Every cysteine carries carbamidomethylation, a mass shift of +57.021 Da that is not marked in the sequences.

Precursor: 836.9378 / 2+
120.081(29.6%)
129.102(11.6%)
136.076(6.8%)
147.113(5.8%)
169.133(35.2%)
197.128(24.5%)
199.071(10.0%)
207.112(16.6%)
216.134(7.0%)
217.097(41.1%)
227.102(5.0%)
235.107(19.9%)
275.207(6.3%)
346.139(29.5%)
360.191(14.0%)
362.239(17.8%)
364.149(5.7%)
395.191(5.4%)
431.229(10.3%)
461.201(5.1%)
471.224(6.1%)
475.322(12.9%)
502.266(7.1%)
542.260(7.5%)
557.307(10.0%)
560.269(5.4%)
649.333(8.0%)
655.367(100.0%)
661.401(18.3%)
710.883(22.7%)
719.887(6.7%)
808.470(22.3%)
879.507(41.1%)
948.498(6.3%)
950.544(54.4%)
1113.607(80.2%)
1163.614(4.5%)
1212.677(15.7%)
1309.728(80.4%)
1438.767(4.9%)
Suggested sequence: FSEPVYAAFWLSKK
Confidence: firm
PTMs: none
Molecular formula: C83H117N17O20
Measured neutral mass: 1671.861 Da
Stretches of unproven order: F1-S2
Annotation:
655.367 → y(11)(2+)
1309.728 → y(11)
1113.607 → y(9)
950.544 → y(8)
217.097 → b(2)-H2O
879.507 → y(7)
169.133 → internal PV-CO
120.081 → Imm-F
346.139 → b(3)-H2O
197.128 → internal PV
710.883 → y(12)-H2O(2+)
808.470 → y(6)
235.107 → b(2)
661.401 → y(5)
362.239 → y(3)
207.112 → a(2)
1212.677 → y(10)
360.191 → internal PVY
475.322 → y(4)
129.102 → y(1)-H2O
431.229 → internal PVYA
557.307 → y(9)(2+)
649.333 → internal PVYAAF
542.260 → b(5)-H2O
502.266 → internal PVYAA
216.134 → internal SK
136.076 → Imm-Y
719.887 → y(12)(2+)
275.207 → y(2)
147.113 → y(1)
364.149 → b(3)
560.269 → b(5)
461.201 → b(4)
227.102 → internal EP
1438.767 → y(12)

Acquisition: Sample species: Homo sapiens. The digesting enzyme was trypsin. Fragmentation = HCD.